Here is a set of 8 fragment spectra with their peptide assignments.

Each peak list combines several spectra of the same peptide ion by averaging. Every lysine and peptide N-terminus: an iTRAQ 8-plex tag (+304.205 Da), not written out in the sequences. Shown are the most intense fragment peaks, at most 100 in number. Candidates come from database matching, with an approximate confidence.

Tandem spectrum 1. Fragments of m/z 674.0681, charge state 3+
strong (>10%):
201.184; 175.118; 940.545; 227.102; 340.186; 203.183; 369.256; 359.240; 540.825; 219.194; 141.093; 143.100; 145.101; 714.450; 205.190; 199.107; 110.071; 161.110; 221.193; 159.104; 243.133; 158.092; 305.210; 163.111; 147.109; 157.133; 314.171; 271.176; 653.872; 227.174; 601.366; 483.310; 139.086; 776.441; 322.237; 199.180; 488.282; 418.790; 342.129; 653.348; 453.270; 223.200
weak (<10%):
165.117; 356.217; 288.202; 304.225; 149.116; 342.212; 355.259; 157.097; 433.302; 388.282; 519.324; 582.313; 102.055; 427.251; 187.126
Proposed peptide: KVEDPELLEAIR - high, 99%
Ions assigned:
175.118 → y1
288.202 → y2
359.240 → y3
488.282 → y4
601.366 → y5
714.450 → y6
940.545 → y8
369.256 → b1++
418.790 → b2++
483.310 → b3++
540.825 → b4++
653.872 → b6++
158.092 → y1-NH3
271.176 → y2-NH3
342.212 → y3-NH3
314.171 → int. LEA
340.186 → int. PEL
342.129 → int. EDP
356.217 → int. ELL
427.251 → int. LLEA
453.270 → int. PELL
582.313 → int. PELLE
653.348 → int. PELLEA
102.055 → imm. E
305.210 → cleaved tag

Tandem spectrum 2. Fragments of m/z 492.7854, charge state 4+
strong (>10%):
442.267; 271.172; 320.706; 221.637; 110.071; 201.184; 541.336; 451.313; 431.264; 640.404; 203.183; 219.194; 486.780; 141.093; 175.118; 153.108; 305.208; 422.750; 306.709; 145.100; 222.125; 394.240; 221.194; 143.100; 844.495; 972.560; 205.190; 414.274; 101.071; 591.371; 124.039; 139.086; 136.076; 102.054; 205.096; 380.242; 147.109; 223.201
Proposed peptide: HVVFGQVIEGM[+15.9949]K - high, 99%
Ions assigned:
451.313 → y1
442.267 → b1
221.637 → b1++
541.336 → b2
271.172 → b2++
640.404 → b3
320.706 → b3++
394.240 → b4++
844.495 → b5
422.750 → b5++
972.560 → b6
486.780 → b6++
591.371 → y3-CH4SO
414.274 → a1
205.096 → int. FG
101.071 → imm. Q
102.054 → imm. E
110.071 → imm. H
305.208 → cleaved tag

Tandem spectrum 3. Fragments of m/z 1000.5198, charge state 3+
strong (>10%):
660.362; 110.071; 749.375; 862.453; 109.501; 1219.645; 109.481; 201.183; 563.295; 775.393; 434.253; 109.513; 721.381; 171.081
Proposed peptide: EEWISNTVTAVM[+15.9949]VPPHIDGSEIVR - fairly high, 90%
Ions assigned:
660.362 → y6
775.393 → y7
1219.645 → y11
434.253 → b1
563.295 → b2
749.375 → b3
862.453 → b4
721.381 → a3
110.071 → imm. H

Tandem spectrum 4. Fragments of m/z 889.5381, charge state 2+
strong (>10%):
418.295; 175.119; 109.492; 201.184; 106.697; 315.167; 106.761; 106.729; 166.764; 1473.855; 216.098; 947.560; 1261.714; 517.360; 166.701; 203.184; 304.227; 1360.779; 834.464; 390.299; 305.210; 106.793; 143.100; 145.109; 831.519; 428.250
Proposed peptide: LVSQVISSLTASLR - fairly high, 90%
Ions assigned:
175.119 → y1
834.464 → y8
947.560 → y9
1261.714 → y12
1360.779 → y13
418.295 → b1
517.360 → b2
831.519 → b5
1473.855 → b12-NH3
390.299 → a1
216.098 → int. SQ
315.167 → int. VSQ
428.250 → int. SQVI
305.210 → cleaved tag

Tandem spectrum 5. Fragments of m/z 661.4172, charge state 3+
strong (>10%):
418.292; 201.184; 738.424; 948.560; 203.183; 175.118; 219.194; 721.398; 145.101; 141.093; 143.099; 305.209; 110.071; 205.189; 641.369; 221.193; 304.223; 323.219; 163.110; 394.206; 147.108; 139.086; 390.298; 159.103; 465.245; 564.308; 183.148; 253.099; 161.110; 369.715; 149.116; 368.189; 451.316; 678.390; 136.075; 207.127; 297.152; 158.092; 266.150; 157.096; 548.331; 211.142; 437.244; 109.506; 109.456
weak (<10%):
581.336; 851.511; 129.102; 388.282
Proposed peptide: LPSKPLPPAQAVR - high, 99%
Ions assigned:
175.118 → y1
641.369 → y6
738.424 → y7
369.715 → y7++
851.511 → y8
948.560 → y9
418.292 → b1
158.092 → y1-NH3
721.398 → y7-NH3
390.298 → a1
266.150 → int. PPA
297.152 → int. PAQ
368.189 → int. PAQA
394.206 → int. PPAQ
465.245 → int. PPAQA
564.308 → int. PPAQAV
305.209 → cleaved tag

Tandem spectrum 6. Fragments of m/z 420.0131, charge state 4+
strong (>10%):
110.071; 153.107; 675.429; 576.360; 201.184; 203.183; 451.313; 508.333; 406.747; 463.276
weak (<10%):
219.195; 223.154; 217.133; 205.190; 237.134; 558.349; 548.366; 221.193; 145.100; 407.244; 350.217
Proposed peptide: TGIVHIPFGK - high, 99%
Ions assigned:
451.313 → y1
508.333 → y2
463.276 → b2
576.360 → b3
675.429 → b4
406.747 → b5++
558.349 → b3-H2O
548.366 → a3
237.134 → int. VH
350.217 → int. IVH
110.071 → imm. H
407.244 → b5++ 13C

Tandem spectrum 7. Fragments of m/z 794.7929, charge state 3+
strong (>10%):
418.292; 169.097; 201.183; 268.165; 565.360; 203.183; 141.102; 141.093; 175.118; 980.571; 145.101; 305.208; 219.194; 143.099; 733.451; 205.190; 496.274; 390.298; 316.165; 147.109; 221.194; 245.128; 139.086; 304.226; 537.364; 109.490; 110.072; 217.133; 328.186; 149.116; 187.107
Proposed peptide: IFPAVLDVENPEFKR - fairly high, 90%
Ions assigned:
175.118 → y1
980.571 → y5
418.292 → b1
565.360 → b2
733.451 → b4
390.298 → a1
537.364 → a2
268.165 → int. PAV
316.165 → int. FPA
328.186 → int. VLD
496.274 → int. PAVLD
305.208 → cleaved tag

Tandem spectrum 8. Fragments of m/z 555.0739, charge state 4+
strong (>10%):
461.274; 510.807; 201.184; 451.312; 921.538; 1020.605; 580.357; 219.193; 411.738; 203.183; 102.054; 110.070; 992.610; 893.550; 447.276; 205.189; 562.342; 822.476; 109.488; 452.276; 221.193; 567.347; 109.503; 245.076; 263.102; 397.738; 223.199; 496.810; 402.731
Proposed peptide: RPYTVVLFDEIEK - high, 98%
Ions assigned:
451.312 → y1
580.357 → y2
822.476 → b4
411.738 → b4++
921.538 → b5
461.274 → b5++
1020.605 → b6
510.807 → b6++
567.347 → b7++
562.342 → y2-H2O
402.731 → b4-H2O++
893.550 → a5
992.610 → a6
245.076 → int. DE
263.102 → int. FD
102.054 → imm. E

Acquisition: The sample is from Arabidopsis thaliana. The experiment used HCD for fragmentation.